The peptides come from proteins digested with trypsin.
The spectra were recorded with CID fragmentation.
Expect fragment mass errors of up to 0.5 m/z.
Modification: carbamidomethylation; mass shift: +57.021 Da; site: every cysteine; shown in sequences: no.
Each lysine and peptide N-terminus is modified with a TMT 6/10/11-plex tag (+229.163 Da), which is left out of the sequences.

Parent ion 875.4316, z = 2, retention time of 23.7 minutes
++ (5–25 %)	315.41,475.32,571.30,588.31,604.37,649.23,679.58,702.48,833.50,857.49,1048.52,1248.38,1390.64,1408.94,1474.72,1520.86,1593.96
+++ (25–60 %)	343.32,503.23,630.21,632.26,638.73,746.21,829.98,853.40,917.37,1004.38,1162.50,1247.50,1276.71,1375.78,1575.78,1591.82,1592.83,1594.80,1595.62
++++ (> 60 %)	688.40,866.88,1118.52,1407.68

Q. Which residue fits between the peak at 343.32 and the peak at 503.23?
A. The gap amounts to 159.91; the matching residue is cysteine (C) with carbamidomethylation at residue mass 160.03.

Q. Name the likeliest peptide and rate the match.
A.
- LCENGNMNNVVTR, probability 99%

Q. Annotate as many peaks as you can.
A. 588.31: y5, 702.48: y6, 833.50: y7, 1004.38: y9, 1118.52: y10, 1247.50: y11, 1407.68: y12, 343.32: b1, 503.23: b2, 632.26: b3, 746.21: b4, 917.37: b6, 1048.52: b7, 1162.50: b8, 1276.71: b9, 1375.78: b10, 1474.72: b11, 1575.78: b12, 571.30: y5-NH3, 1390.64: y12-NH3, 315.41: a1, 475.32: a2, 604.37: a3, 866.88: precursor-H2O^2+, 1248.38: y11 M+1

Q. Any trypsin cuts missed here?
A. Zero.